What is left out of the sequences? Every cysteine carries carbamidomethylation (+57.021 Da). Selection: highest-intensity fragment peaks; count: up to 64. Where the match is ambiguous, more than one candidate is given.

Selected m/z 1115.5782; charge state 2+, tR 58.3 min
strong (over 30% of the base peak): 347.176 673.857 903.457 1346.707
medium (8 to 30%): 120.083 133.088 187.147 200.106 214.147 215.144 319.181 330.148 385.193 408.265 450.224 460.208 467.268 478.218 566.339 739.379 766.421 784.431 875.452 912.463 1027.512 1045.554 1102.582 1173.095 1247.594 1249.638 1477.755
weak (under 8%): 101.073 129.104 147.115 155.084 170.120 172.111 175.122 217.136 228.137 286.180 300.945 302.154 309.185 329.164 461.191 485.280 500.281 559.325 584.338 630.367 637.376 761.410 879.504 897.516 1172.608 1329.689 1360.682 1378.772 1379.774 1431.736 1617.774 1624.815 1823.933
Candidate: TLAVDLGEALGYPAHMSDLTR
Conf.: good
Modifications: none; Calculated monoisotopic mass: 2229.1100 Da; Explained intensity: 11%; Precursor neutral mass: 2229.142 Da
Peak annotations:
y9	1027.512
a2	187.147
y11	1247.594
y8-H2O	912.463
b2	215.144
b3	286.180
y12	1360.682
b5	500.281
y1	175.122
y13	1431.736
y15	1617.774

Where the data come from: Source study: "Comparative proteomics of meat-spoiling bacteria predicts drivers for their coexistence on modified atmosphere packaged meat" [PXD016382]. The sample: material: bacterial cells; medium: meat simulation medium; time: exponential growth phase. For digestion, trypsin was used. Recorded with HCD fragmentation (instrument: Q Exactive HF-X).